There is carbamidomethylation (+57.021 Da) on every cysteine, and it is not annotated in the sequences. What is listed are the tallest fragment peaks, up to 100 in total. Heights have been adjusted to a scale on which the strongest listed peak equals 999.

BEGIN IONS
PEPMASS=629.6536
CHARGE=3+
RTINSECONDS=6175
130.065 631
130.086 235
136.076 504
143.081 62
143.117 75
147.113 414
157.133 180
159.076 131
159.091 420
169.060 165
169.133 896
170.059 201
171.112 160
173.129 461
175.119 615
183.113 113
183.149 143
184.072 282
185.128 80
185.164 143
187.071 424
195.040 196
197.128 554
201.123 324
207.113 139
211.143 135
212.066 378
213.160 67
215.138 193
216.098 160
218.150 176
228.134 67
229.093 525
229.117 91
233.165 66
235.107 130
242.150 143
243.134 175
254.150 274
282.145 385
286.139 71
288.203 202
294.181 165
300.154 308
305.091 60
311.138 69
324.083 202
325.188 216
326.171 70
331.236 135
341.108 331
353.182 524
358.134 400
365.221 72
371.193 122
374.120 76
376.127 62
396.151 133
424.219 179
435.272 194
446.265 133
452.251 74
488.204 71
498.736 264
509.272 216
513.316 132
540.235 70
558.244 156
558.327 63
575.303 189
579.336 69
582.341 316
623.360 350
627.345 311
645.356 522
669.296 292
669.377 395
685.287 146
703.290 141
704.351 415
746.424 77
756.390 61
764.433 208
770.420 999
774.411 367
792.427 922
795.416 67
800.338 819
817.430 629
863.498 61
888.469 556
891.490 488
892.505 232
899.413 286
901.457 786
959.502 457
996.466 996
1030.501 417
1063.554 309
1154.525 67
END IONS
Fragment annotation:
  147.113 y1
  294.181 y2
  365.221 y3
  183.113 y3 2+
  452.251 y4
  509.272 y5
  669.296 y6
  800.338 y7
  899.413 y8
  996.466 y9
  498.736 y9 2+
  558.327 b6
  645.356 b7
  792.427 b8
  891.490 b9
  130.086 y1-NH3
  627.345 b7-H2O
  774.411 b8-H2O
  764.433 a8
  863.498 a9
  216.098 int. GSA
  305.091 int. CGS
  376.127 int. CGSA
Potential peptides:
  KGTISASFVPVMCGSAFK	very strong
Mods: only the fixed ones
Chemical formula: C84H135N21O24S2
Monoisotopic mass: 1885.9430 Da
Intensity explained: 26%
Measured neutral mass: 1885.939 Da
Residues whose order the peaks leave open: K1-A6
Another precursor seems to contribute: EGLAALEEDLAK (2+), giving b2 187.071, y2 218.150, b3 300.154, y3 331.236, b4 371.193, y5 575.303, y6 704.351, y7 817.430, y8 888.469, y9 959.502

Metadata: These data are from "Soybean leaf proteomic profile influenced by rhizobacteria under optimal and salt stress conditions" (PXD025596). Organism: Glycine max. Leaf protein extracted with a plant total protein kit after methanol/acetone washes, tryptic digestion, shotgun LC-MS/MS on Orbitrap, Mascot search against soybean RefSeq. Sample details: material: leaf; setting: growth chamber, vermiculite; time: 28 days after planting. Protease used: trypsin. Measurements were performed with Q Exactive HF as the instrument.